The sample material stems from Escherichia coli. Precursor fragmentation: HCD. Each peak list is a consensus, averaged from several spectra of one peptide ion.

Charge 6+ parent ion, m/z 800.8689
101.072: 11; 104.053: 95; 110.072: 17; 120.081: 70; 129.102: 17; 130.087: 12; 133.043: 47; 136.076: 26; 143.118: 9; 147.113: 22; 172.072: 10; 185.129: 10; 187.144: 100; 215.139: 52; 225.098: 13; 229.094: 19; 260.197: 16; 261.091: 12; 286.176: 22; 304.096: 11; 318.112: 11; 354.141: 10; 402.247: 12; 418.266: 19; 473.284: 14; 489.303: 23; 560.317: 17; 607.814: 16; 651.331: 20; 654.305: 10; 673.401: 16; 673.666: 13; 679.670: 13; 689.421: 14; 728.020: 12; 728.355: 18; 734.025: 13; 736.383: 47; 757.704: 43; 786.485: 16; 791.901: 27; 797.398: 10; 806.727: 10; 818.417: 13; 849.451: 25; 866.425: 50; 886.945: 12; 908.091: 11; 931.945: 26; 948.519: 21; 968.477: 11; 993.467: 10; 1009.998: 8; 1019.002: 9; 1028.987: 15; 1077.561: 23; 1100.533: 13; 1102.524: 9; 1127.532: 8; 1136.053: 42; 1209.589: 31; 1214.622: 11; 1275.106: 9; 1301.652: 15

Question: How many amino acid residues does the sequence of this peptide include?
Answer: It contains 43 residues.

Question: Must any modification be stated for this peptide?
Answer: Yes, it carries carbamidomethylation on C26 and carbamidomethylation on C36.

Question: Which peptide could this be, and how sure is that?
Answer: TLAAQFNRPGHDIVDHYTYAFMGDGC[+57.0215]MMEGISHEVC[+57.0215]SLAGTLK
Assignment confidence: 99%

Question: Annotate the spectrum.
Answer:
147.113  y1 +K
260.197  y2 +L
418.266  y4 +GT
489.303  y5 +A
689.421  y7 +SL
849.451  y8 +C[+57.0215]
948.519  y9 +V
1077.561  y10 +E
1214.622  y11 +H
607.814  y11 2+
1301.652  y12 +S
651.331  y12 2+
736.383  y14 2+ +GI
866.425  y16 2+ +ME
931.945  y17 2+ +M
215.139  b2 +TL
286.176  b3 +A
818.417  b15 2+
886.945  b16 2+ +H
968.477  b17 2+ +Y
1019.002  b18 2+ +T
679.670  b18 3+
1100.533  b19 2+ +Y
734.025  b19 3+
1136.053  b20 2+ +A
757.704  b20 3+
1209.589  b21 2+ +F
806.727  b21 3+
1275.106  b22 2+ +M
129.102  y1-H2O
130.087  y1-NH3
791.901  y15-H2O 2+
1009.998  b18-H2O 2+
1127.532  b20-NH3 2+
187.144  a2
185.129  internal LA
225.098  internal SH
261.091  internal ME
304.096  internal MGD
318.112  internal MEG
354.141  internal SHE
101.072  Imm-Q
104.053  Imm-M
110.072  Imm-H
120.081  Imm-F
133.043  Imm-C(cam)
136.076  Imm-Y

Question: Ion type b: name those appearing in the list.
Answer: b2, b3, b15, b16, b17, b18, b19, b20, b21 and b22.

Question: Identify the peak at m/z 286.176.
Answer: The peak at m/z 286.176 is b3: the first 3 residues (TLA), charge 1+.

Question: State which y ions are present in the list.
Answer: y1, y2, y4, y5, y7, y8, y9, y10, y11, y12, y14, y16 and y17.

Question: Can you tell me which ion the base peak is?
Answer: The peak at m/z 187.144 is a2: the first 2 residues (TL), charge 1+, minus CO.